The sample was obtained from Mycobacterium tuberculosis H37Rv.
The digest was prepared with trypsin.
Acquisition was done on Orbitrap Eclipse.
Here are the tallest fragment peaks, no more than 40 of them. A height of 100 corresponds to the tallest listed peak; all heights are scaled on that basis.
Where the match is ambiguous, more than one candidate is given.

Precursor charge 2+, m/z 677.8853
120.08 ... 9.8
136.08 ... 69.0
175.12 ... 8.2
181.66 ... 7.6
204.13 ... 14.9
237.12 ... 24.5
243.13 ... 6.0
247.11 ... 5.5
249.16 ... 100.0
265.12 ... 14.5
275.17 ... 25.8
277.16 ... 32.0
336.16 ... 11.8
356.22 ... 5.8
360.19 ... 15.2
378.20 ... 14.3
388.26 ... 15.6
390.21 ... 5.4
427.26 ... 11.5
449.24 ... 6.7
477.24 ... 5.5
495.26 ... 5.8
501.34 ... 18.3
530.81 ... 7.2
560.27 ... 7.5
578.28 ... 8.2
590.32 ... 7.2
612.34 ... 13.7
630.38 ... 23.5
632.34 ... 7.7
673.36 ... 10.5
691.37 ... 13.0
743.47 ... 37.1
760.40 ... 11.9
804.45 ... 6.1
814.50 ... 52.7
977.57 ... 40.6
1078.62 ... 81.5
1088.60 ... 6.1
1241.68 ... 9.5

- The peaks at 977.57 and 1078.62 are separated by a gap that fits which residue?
  A gap of 101.05 fits threonine (T), residue mass 101.05.

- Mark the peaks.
  - y2 +GK, 204.13
- y3 +A, 275.17
- y4 +I, 388.26
- y5 +L, 501.34
- y6 +E, 630.38
- y7 +L, 743.47
- y8 +A, 814.50
- y9 +Y, 977.57
- y10 +T, 1078.62
- y11 +Y, 1241.68
- b2 +LY, 277.16
- b3 +T, 378.20
- y10-18(2+), 530.81
- y11-18(2+), 612.34
- b3-18, 360.19
- a2, 249.16
- YT-28 internal, 237.12
- LE internal, 243.13
- YT-18 internal, 247.11
- YT internal, 265.12
- TYA internal, 336.16
- LEL internal, 356.22
- ALEL internal, 427.26
- TYAL internal, 449.24
- YALE internal, 477.24
- Imm-Y, 136.08

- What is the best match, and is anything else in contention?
  LYTYALELIAGK
Reliability: 99%

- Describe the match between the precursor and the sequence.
  Against the calculated m/z of 677.8845, the error is +1.2 ppm.

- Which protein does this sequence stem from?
  Putative cytochrome P450 126 (cyp126, P9WPN9), residues 202 to 213.

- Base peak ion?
  You are looking at a2 at m/z 249.16, which corresponds to the first 2 residues (LY), charge 1+, minus CO.